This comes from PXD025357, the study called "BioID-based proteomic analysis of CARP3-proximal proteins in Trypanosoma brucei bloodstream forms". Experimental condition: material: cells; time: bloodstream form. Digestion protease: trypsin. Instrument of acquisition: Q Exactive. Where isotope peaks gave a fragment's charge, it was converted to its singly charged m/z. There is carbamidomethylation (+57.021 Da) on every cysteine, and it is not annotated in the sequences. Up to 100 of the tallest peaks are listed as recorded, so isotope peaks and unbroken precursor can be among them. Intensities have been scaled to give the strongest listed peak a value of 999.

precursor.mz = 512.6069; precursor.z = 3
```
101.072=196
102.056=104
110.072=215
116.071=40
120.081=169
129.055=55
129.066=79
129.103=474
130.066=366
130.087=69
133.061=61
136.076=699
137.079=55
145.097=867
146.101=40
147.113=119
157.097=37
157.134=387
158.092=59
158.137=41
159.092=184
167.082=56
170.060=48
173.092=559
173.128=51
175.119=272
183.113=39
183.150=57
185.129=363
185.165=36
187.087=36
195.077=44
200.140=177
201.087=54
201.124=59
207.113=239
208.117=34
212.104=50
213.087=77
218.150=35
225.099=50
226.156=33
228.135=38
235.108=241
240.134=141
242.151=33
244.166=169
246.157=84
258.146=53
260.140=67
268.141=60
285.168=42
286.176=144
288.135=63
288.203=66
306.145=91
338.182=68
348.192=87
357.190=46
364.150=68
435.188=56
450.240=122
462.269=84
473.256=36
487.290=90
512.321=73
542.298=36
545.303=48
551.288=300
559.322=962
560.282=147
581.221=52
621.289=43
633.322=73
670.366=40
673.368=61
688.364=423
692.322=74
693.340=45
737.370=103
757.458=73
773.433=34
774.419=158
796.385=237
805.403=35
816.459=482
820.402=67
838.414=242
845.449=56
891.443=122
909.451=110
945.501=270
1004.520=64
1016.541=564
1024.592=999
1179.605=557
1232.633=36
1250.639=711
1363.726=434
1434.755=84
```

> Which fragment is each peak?
mz,ion
175.119,y1
288.203,y2
462.269,y4
559.322,y5
688.364,y6
816.459,y7
945.501,y8
473.256,y8^2
1016.541,y9
1179.605,y10
1250.639,y11
1363.726,y12
1434.755,y13
173.092,b2
286.176,b3
158.092,y1-NH3
542.298,y5-NH3
1232.633,y11-H2O
145.097,a2
157.134,int AI-CO
173.128,int SL-CO
183.113,int SL-H2O
185.129,int AI
201.087,int AE
201.124,int SL
207.113,int AY-CO
235.108,int AY
240.134,int EK-H2O
258.146,int EK
306.145,int AYA
348.192,int IAY
364.150,int YAE
435.188,int AYAE
102.056,imm(E)
136.076,imm(Y)
137.079,imm(Y) 13C
146.101,a2 13C
158.137,int AI-CO 13C
208.117,int AY-CO 13C

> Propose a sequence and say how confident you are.
TAIAYAEKEPSSLR, 0.99